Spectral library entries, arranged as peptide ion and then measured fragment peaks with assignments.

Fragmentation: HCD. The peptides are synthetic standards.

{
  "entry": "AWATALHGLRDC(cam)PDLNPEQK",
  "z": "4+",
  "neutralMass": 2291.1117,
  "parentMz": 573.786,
  "productMz": [132.081,173.092,187.087,226.119,230.129,258.124,275.171,276.101,501.268,545.245,545.294,551.771,552.021,556.027,556.278,560.269,569.284,569.533,569.781,597.966,615.309,621.645,635.318,654.312,655.327,673.003,679.006,728.395,735.361,741.033,765.398,767.876,771.373,782.871,839.412,839.906,880.927,896.438,931.963,974.448],
  "relInt": [37,16,94,16,127,178,16,11,42,12,35,45,42,31,33,24,13,26,23,18,14,27,12,22,110,73,999,11,19,98,22,27,49,32,17,64,20,24,12,27],
  "ann": ["","AT internal","","","a2","b2","y2","","y4","","","","","y19++++","y19++++ isotope","y14+++","p-H2O++++","p-NH3++++","p-NH3++++ isotope","","y5","y16+++","","","y17+++","","y18+++","y6","","y19+++","","","y13++","b14++","b15++","y14++","","b16++","y16++",""]
}
Match probability: 99%

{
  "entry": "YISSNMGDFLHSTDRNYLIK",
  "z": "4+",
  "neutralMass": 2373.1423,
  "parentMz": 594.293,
  "productMz": [120.081,129.102,136.076,147.077,175.072,249.160,277.155,289.114,542.297,580.027,580.276,585.064,585.315,589.566,589.821,590.289,603.970,623.832,636.309,641.985,662.351,665.323,670.375,670.995,680.377,688.329,694.003,694.334,700.006,711.375,711.710,727.888,737.700,753.908,756.399,811.421,812.941,839.932,905.452,962.474],
  "relInt": [60,108,311,42,59,904,245,78,86,50,61,45,49,163,239,60,53,68,43,182,70,67,128,120,44,66,106,284,999,65,97,44,59,84,181,60,133,477,156,135],
  "ann": ["imm F","y1-H2O","imm Y","SS-CO internal","SS internal","a2","b2","SSN internal","","","","","","","","","y15+++","y10++","","y16+++","","","","y17+++","y11++","","","","y18+++","","","","y19+++","y12++","","y13++","","y14++","y15++","y16++"]
}
Match probability: 99%